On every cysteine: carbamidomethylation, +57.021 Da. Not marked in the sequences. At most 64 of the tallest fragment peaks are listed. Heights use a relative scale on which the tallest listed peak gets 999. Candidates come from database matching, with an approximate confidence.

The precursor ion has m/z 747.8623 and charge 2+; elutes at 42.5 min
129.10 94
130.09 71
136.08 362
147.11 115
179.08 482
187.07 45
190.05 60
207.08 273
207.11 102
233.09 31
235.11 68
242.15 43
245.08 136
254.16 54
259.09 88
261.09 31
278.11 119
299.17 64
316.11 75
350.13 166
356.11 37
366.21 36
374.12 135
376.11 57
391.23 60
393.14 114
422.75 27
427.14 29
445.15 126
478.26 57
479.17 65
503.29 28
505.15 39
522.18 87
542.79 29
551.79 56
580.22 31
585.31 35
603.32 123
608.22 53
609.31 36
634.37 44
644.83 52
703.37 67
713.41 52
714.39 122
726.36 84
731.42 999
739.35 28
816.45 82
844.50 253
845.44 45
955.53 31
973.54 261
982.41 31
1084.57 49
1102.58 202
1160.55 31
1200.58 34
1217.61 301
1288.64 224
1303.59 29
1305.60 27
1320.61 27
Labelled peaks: y1 +K 147.11, y3 +PF 391.23, y4 +S 478.26, y5 +R 634.37, y6 +P 731.42, y6 2+ 366.21, y7 +I 844.50, y7 2+ 422.75, y8 +E 973.54, y9 +E 1102.58, y9 2+ 551.79, y10 +D 1217.61, y10 2+ 609.31, y11 +A 1288.64, y11 2+ 644.83, b1 +[+43.0058]-Y 207.08, b2 +A 278.11, b3 +D 393.14, b4 +E 522.18, y1-H2O 129.10, y1-NH3 130.09, y6-H2O 713.41, y6-NH3 714.39, y8-H2O 955.53, y9-H2O 1084.57, y9-H2O 2+ 542.79, y10-NH3 1200.58, a1 179.08, prec-NH3 2+ 739.35, AD internal 187.07, DE internal 245.08, PR internal 254.16, EE internal 259.09, ADE internal 316.11, DEE-H2O internal 356.11, DEE internal 374.12, ADEE internal 445.15, immonium Y 136.08
Plausible peptides:
1) [+43.0058]-YADEEIPRSPFK, 0.99
PTMs: carbamylation on the N-terminus | Formula: C67H99N17O22 | Theoretical neutral mass: 1493.7151 Da | Precursor error: -3.4 ppm | Matched intensity: 79% | Cleavages seen: 10 of 11 | From protein: Filamin-B (FLNB, O75369) | Residues: 1497-1508 | Species: Homo sapiens | Neutral mass: 1493.710 Da

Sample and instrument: Origin (species): Homo sapiens. Sample details: clinical group: histologically normal; time: fetal; material: testis; extract: basic reversed-phase peptide fractionation; method: basic reversed-phase fractionation, LTQ Orbitrap Elite; fraction: 24. The digestion used trypsin. Spectra were acquired by HCD fragmentation.